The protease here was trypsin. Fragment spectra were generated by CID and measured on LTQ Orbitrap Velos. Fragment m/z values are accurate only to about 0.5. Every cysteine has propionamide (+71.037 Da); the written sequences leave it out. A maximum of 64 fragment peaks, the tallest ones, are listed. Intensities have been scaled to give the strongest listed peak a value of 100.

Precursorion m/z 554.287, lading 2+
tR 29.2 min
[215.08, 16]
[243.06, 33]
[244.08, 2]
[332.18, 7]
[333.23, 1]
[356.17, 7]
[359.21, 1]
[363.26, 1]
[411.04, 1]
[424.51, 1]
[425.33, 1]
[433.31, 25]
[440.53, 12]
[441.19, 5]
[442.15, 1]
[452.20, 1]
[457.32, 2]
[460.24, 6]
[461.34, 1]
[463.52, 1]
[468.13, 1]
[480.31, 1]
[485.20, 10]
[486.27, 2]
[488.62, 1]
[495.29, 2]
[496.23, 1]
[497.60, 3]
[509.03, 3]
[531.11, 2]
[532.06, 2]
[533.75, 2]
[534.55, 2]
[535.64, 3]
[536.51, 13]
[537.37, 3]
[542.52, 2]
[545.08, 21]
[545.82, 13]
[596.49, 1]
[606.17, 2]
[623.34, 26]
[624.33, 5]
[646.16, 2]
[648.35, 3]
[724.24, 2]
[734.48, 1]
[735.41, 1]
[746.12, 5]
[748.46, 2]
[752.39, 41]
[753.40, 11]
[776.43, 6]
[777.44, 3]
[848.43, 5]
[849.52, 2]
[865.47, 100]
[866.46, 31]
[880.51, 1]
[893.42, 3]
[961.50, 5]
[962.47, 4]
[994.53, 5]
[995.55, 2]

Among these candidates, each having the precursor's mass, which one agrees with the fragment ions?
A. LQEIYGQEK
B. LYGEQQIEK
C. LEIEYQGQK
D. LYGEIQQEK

C

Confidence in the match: confident
Marked peaks: 215.08 [a2], 243.06 [b2], 332.18 [y3], 356.17 [b3], 433.31 [y7++], 457.32 [a4], 460.24 [y4], 461.34 [y4 M+1], 485.20 [b4], 486.27 [b4 M+1], 545.08 [p-H2O++], 623.34 [y5], 624.33 [y5 M+1], 648.35 [b5], 748.46 [a6], 752.39 [y6], 753.40 [y6 M+1], 776.43 [b6], 777.44 [b6 M+1], 848.43 [y7-NH3], 849.52 [y7-NH3 M+1], 865.47 [y7], 866.46 [y7 M+1], 961.50 [b8], 994.53 [y8], 995.55 [y8 M+1]